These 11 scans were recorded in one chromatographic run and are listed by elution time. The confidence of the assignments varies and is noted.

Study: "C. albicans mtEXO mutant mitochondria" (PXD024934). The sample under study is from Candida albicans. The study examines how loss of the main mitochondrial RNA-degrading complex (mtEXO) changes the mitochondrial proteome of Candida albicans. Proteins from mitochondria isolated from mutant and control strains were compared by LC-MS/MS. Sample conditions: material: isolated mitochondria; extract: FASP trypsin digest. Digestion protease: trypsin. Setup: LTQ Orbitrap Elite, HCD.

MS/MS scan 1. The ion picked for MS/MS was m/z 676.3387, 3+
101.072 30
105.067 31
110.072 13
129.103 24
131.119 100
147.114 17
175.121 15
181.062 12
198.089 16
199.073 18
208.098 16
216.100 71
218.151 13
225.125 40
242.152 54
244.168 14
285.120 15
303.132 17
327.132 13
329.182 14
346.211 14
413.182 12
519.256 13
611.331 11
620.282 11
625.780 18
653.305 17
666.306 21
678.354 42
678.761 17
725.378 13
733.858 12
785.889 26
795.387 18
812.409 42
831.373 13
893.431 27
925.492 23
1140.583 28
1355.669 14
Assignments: 147.114 y1, 218.151 y2, 346.211 y3, 611.331 y5, 725.378 y6, 812.409 y7, 925.492 y8, 1140.583 y10, 1355.669 y12, 785.889 y14 2+, 893.431 y16 2+, 242.152 b2, 329.182 b3, 129.103 y1-H2O, 795.387 y7-NH3, 733.858 y13-NH3 2+, 225.125 b2-NH3, 198.089 int. QS-H2O, 216.100 int. QS, 285.120 int. SQS-H2O, 303.132 int. SQS, 101.072 Imm-Q, 110.072 Imm-H
Proposed sequence: LQSQSQSQSQLSNHQQAK
Chance of being right: 99%
Runners-up: none
Calculated mass: 2025.9828 Da

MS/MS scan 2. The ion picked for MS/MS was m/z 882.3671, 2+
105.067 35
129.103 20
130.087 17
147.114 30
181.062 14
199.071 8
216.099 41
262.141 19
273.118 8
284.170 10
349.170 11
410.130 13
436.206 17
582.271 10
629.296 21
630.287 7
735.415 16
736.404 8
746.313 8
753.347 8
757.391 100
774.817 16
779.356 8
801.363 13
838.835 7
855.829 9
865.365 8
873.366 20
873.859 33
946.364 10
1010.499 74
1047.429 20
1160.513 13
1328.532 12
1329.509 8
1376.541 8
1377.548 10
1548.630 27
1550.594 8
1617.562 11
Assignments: 147.114 y1, 262.141 y2, 349.170 y3, 436.206 y4, 946.364 y9, 1047.429 y10, 1160.513 y11, 746.313 y14 2+, 1548.630 y15, 774.817 y15 2+, 216.099 b2, 273.118 b3, 1328.532 b13, 129.103 y1-H2O, 130.087 y1-NH3, 199.071 b2-NH3, 873.366 prec-H2O 2+, 873.859 prec-NH3 2+
Proposed sequence: SQGDSELTNSTGESSDK and a sodium ion in place of a proton (+21.982 Da), position not fixed by the fragments
Chance of being right: 90%
Runners-up: none

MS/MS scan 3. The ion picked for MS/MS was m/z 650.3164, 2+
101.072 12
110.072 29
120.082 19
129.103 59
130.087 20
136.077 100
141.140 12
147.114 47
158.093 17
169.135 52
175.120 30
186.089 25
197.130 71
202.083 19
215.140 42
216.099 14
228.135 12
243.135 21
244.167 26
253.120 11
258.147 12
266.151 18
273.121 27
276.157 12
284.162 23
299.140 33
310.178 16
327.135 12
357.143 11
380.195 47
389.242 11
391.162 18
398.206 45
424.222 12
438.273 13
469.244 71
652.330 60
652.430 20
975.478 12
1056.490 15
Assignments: 147.114 y1, 310.178 y2, 1056.490 y9, 243.135 b2, 129.103 y1-H2O, 130.087 y1-NH3, 215.140 a2, 136.077 Imm-Y
Proposed sequence: IEDNTDTSLYK with an M+1 precursor
Chance of being right: 55%
Runners-up: anything else (prob. 45%)

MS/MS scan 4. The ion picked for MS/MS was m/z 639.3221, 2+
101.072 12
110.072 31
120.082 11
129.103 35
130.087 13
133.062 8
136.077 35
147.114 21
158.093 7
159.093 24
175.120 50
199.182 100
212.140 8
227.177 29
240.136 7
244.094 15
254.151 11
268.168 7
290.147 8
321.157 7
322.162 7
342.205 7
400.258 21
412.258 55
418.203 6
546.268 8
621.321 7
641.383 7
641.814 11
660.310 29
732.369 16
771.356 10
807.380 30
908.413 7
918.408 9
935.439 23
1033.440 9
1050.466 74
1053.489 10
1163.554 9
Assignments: 175.120 y1, 290.147 y2, 418.203 y3, 546.268 y4, 660.310 y5, 807.380 y6, 935.439 y7, 1050.466 y8, 1163.554 y9, 227.177 b2, 342.205 b3, 158.093 y1-NH3, 918.408 y7-NH3, 1033.440 y8-NH3, 199.182 a2, 244.094 int. DQ, 101.072 Imm-Q, 120.082 Imm-F
Proposed sequence: IIDQFNQQDR with an M+1 precursor
Chance of being right: 99%
Runners-up: none
Calculated mass: 1275.6208 Da

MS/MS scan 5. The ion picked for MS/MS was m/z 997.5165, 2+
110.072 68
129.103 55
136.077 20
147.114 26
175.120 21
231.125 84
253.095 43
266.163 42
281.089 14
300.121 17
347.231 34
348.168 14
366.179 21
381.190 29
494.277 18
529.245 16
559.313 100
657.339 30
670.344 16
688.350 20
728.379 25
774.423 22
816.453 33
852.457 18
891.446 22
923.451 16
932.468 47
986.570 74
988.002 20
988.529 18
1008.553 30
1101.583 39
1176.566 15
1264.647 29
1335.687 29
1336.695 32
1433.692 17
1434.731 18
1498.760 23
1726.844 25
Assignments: 147.114 y1, 347.231 y3, 559.313 y5, 688.350 y6, 816.453 y7, 1101.583 y10, 1264.647 y11, 1335.687 y12, 1498.760 y13, 1726.844 y15, 932.468 y16 2+, 266.163 b2, 381.190 b3, 494.277 b4, 657.339 b5, 728.379 b6, 891.446 b7, 1176.566 b10, 1433.692 b12, 923.451 b16 2+, 129.103 y1-H2O, 670.344 y6-H2O, 988.002 prec-NH3 2+, 253.095 int. HD, 300.121 int. PDS, 366.179 int. HDL, 529.245 int. HDLY, 110.072 Imm-H, 136.077 Imm-Y, 1336.695 y12 iso1
Proposed sequence: KHDLYAYGLDKEPDSIK with an M+2 precursor
Chance of being right: 99%
Runners-up: none
Calculated mass: 1991.0000 Da

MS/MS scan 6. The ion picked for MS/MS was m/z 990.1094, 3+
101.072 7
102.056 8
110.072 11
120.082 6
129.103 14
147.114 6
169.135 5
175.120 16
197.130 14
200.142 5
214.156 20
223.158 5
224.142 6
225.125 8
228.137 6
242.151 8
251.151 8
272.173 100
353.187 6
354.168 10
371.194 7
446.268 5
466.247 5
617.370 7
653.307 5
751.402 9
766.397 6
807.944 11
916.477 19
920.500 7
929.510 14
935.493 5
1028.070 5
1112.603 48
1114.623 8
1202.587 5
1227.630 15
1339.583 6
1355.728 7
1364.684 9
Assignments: 175.120 y1, 272.173 y2, 653.307 y5, 766.397 y6, 242.151 b2, 371.194 b3, 224.142 b2-H2O, 225.125 b2-NH3, 353.187 b3-H2O, 354.168 b3-NH3, 1339.583 b12-H2O, 101.072 a1, 214.156 a2, 102.056 Imm-E, 110.072 Imm-H
Proposed sequence: QIEVNEDEDLGDEEQSEELLEHDPR with an M+1 precursor
Chance of being right: 85%
Runners-up: anything else (prob. 15%)
Calculated mass: 2966.2901 Da

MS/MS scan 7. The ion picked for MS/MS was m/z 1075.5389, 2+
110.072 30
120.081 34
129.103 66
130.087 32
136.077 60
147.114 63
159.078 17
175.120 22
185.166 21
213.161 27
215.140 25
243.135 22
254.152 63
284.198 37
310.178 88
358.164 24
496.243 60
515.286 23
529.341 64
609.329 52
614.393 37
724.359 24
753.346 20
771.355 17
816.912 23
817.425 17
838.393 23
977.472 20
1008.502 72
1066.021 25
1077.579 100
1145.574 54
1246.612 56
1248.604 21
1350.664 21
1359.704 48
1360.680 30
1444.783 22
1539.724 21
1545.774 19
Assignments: 147.114 y1, 310.178 y2, 496.243 y4, 609.329 y5, 724.359 y6, 838.393 y7, 1008.502 y9, 1145.574 y10, 1246.612 y11, 1359.704 y12, 1545.774 y14, 816.912 y15 2+, 159.078 b2, 1539.724 b15, 129.103 y1-H2O, 130.087 y1-NH3, 254.152 b3-H2O, 771.355 b8-H2O, 1066.021 prec-NH3 2+, 185.166 int. VL-CO, 213.161 int. VL, 215.140 int. TL, 243.135 int. LE, 358.164 int. LED, 110.072 Imm-H, 136.077 Imm-Y
Proposed sequence: GTLEDSSVLTHGLNDIGEYK with an M+2 precursor
Chance of being right: 99%
Runners-up: none
Calculated mass: 2147.0382 Da

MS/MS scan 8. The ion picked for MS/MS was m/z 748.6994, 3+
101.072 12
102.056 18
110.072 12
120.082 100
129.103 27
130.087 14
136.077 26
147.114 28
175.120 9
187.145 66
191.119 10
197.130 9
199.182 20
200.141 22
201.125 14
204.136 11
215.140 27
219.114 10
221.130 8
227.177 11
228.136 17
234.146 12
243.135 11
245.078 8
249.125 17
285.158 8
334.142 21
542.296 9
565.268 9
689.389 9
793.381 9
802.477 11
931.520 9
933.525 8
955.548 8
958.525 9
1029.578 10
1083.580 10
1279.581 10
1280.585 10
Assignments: 147.114 y1, 234.146 y2, 689.389 y6, 802.477 y7, 931.520 y8, 249.125 b2, 129.103 y1-H2O, 130.087 y1-NH3, 221.130 a2, 102.056 Imm-E, 120.082 Imm-F
Proposed sequence: FTNDKSEVDEFELDNIISK with an M+1 precursor
Chance of being right: 90%
Runners-up: none
Calculated mass: 2242.0641 Da

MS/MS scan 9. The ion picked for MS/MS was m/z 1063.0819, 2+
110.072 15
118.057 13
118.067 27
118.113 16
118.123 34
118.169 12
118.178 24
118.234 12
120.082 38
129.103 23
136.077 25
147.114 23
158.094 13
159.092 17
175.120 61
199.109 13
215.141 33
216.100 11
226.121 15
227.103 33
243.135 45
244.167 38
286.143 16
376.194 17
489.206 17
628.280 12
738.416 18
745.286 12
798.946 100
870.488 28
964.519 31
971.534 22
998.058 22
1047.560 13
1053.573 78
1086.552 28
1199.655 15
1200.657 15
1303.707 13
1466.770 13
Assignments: 175.120 y1, 738.416 y6, 964.519 y8, 798.946 y13 2+, 998.058 y17 2+, 243.135 b2, 158.094 y1-NH3, 1303.707 y11-NH3, 1466.770 y12-NH3, 215.141 a2, 1053.573 prec-H2O 2+, 199.109 int. PE-CO, 227.103 int. PE, 286.143 int. IGD, 136.077 Imm-Y
Proposed sequence: ELIGDLYSIRPELSYSLR with an M+1 precursor
Chance of being right: 90%
Runners-up: none
Calculated mass: 2123.1263 Da

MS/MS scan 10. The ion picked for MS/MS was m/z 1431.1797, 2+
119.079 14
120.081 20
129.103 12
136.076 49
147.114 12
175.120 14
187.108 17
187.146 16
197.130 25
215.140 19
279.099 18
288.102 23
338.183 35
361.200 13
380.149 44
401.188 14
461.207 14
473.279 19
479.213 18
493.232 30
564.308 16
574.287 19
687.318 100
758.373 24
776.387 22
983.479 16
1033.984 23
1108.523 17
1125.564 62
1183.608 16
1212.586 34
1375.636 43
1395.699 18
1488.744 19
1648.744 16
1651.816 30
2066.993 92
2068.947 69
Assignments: 175.120 y1, 338.183 y2, 687.318 y5, 1125.564 y9, 1488.744 y12, 1033.984 y17 2+, 215.140 b2, 493.232 b4, 1212.586 b11, 197.130 b2-H2O, 574.287 b5-H2O, 776.387 b7-H2O, 187.146 a2, 279.099 int. YD, 380.149 int. TYD, 479.213 int. TYDV, 136.076 Imm-Y
Proposed sequence: LTYDVTTPGTYC[+57.0215]IYSPLIDGYEYR with an M+1 precursor
Chance of being right: 90%
Runners-up: none
Calculated mass: 2859.3313 Da

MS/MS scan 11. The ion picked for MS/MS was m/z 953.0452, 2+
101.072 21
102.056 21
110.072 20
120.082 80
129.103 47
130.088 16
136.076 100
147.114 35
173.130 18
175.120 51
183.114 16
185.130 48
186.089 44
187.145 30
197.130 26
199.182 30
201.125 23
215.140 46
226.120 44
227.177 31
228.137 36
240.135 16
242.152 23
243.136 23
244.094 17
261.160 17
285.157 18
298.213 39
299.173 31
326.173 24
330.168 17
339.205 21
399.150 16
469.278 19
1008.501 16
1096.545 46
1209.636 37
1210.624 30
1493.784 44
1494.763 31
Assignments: 175.120 y1, 1096.545 y10, 1209.636 y11, 1493.784 y15, 185.130 b2, 298.213 b3, 228.137 int. IGG, 285.157 int. IGGG, 102.056 Imm-E, 136.076 Imm-Y
Proposed sequence: LAIIGGGIIGLEMASVYAR with an M+1 precursor
Chance of being right: 90%
Runners-up: none
Calculated mass: 1903.0601 Da